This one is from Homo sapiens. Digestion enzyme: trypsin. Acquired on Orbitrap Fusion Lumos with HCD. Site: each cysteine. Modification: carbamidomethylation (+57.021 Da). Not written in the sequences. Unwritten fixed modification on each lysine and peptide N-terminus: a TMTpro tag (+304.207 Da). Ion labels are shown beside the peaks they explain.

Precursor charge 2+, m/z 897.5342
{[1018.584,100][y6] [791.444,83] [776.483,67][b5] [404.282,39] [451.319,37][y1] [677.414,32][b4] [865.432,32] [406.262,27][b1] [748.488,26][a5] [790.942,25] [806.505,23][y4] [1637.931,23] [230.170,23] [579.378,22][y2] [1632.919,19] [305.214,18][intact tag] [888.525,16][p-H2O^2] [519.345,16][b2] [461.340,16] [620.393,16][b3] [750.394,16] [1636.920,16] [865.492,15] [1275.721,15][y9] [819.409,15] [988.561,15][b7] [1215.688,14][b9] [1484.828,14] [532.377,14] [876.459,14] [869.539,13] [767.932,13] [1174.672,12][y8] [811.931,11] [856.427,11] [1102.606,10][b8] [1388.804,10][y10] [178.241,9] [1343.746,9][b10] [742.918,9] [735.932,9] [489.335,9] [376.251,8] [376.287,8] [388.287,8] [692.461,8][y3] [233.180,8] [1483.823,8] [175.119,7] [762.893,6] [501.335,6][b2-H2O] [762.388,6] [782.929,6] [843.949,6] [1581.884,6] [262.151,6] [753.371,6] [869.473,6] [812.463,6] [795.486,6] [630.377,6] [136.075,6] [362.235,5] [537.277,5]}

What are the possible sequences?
{"TITGVPDNIQK": "secure"}

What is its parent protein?
Isoform 2 of NHS-like protein 1 (NHSL1, Q5SYE7-2), residues 209 to 219.